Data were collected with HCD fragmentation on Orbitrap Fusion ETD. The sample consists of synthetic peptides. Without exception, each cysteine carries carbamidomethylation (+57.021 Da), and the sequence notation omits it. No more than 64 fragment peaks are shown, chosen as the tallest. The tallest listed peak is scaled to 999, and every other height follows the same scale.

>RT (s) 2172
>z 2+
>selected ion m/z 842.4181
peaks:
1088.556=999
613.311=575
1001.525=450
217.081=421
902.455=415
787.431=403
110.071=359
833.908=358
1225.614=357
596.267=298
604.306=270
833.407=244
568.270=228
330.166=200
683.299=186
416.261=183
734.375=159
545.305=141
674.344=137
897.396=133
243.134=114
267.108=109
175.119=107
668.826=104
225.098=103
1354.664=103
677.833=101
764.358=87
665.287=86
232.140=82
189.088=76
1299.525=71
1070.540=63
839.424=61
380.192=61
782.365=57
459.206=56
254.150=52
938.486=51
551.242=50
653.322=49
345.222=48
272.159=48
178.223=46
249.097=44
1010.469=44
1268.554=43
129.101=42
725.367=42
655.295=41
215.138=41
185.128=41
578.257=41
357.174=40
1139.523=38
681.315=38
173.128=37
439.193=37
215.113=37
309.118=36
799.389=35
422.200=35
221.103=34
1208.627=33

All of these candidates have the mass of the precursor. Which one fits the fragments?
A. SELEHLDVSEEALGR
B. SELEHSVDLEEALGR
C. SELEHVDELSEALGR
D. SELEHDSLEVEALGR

Answer: B, SELEHSVDLEEALGR. Per candidate, the matched b and y ions number 19 for A, 25 for B, 17 for C and 17 for D.

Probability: 0.90
Annotated peaks: 110.071 imm(H) | 175.119 y1 | 185.128 int(AL) | 189.088 a2 | 215.113 y2-NH3 | 215.138 int(EL-CO) | 217.081 b2 | 225.098 int(HS) | 232.140 y2 | 243.134 int(EL) | 249.097 int(EH-H2O) | 267.108 int(EH) | 330.166 b3 | 345.222 y3 | 380.192 int(LEH) | 416.261 y4 | 439.193 int(HSVD) | 459.206 b4 | 545.305 y5 | 568.270 a5 | 578.257 b5-H2O | 596.267 b5 | 604.306 y11-H2O++ | 613.311 y11++ | 655.295 a6 | 665.287 b6-H2O | 668.826 y12-H2O++ | 674.344 y6 | 677.833 y12++ | 683.299 b6 | 725.367 y13-H2O++ | 734.375 y13++ | 764.358 b7-H2O | 782.365 b7 | 787.431 y7 | 833.407 prec-H2O++ | 833.908 prec-H2O++ M+1 | 897.396 b8 | 902.455 y8 | 1001.525 y9 | 1010.469 b9 | 1070.540 y10-H2O | 1088.556 y10 | 1139.523 b10 | 1225.614 y11 | 1268.554 b11 | 1354.664 y12